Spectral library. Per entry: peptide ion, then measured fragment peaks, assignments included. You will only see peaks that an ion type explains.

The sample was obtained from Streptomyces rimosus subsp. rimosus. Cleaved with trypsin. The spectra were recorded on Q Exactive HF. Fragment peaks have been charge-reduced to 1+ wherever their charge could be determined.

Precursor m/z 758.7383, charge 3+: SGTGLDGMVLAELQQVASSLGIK
159.076	10	int(GT)
171.113	7	int(GL)
185.129	10	int(LA)
185.165	8	int(VL-CO)
201.088	13	int(AE)
201.123	8	int(SL)
213.160	6	int(VL)
229.119	9	int(LD)
242.150	19	int(LQ)
257.125	10	int(QQ)
258.146	18	int(VAS)
314.171	14	int(LAE)
317.219	21	y3+
370.210	8	int(LQQ)
388.221	6	a5+
398.208	13	b5-H2O+
413.237	6	int(VLAE)
416.218	8	b5+
430.306	9	y4+
517.337	14	y5+
531.240	6	b6+
570.249	6	b7-H2O+
604.374	33	y6+
675.405	100	y7+
701.296	18	b8-H2O+
719.305	9	b8+
774.475	60	y8+
800.358	26	b9-H2O+
884.521	8	y9-H2O+
885.511	25	y9-NH3+
902.536	51	y9+
913.449	20	b10-H2O+
931.440	10	b10+
984.492	11	b11-H2O+
1002.495	13	b11+
1012.582	13	y10-H2O+
1013.563	24	y10-NH3+
1030.594	29	y10+
1113.526	14	b12-H2O+
1131.538	21	b12+
1143.675	6	y11+
1272.714	6	y12+
1343.751	9	y13+
Assignment confidence: confident